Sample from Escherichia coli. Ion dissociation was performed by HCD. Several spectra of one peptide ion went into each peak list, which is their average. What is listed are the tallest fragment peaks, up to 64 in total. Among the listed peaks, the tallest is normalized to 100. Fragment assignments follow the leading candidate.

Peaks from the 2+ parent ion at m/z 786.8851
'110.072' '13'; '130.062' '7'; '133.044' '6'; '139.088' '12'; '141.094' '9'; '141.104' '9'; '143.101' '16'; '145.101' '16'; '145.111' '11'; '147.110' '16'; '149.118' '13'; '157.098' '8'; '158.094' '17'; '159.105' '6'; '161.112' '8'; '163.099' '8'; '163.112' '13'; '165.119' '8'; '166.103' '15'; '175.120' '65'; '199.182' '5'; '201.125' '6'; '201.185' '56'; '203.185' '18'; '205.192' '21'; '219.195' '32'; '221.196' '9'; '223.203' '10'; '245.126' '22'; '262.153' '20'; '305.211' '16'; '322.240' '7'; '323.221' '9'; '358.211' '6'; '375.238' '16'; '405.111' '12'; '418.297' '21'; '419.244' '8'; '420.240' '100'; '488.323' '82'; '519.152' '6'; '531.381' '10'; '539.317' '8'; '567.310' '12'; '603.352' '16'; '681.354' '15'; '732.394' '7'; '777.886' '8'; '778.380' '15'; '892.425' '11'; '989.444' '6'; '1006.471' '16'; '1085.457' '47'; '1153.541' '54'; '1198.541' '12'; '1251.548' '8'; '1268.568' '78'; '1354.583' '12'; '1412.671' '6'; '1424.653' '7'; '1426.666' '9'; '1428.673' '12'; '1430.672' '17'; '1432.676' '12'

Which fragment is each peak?
175.12 y1 +R, 262.15 y2 +S, 375.24 y3 +I, 488.32 y4 +I, 603.35 y5 +D, 732.39 y6 +E, 892.43 y7 +C[Carbamidomethyl], 1006.47 y8 +N, 1153.54 y9 +F, 420.24 b1 +[iTRAQ8plex]-D, 567.31 b2 +F, 681.35 b3 +N, 1085.46 b6 +C[Carbamidomethyl]ED, 1198.54 b7 +I, 158.09 y1-NH3, 245.13 y2-NH3, 358.21 y3-NH3, 989.44 y8-NH3, 539.32 a2, 777.89 parent-H2O++, 778.38 parent-NH3++, 201.13 internal-IS, 405.11 internal-C[Carbamidomethyl]ED, 519.15 internal-NC[Carbamidomethyl]ED, 133.04 immonium C(cam), 305.21 intact tag

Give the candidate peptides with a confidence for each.
[iTRAQ8plex]-DFNC[Carbamidomethyl]EDIISR
Confidence in the match: confident
Close rivals: none close

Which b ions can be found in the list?
b1, b2, b3, b6 and b7.

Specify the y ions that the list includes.
y1, y2, y3, y4, y5, y6, y7, y8 and y9.

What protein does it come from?
3-oxoacyl-[acyl-carrier-protein] synthase 2 (fabF, P0AAI5), residues 56 to 65.

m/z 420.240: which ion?
m/z 420.240 is assigned as b1, that is, the first residue (D), charge 1+.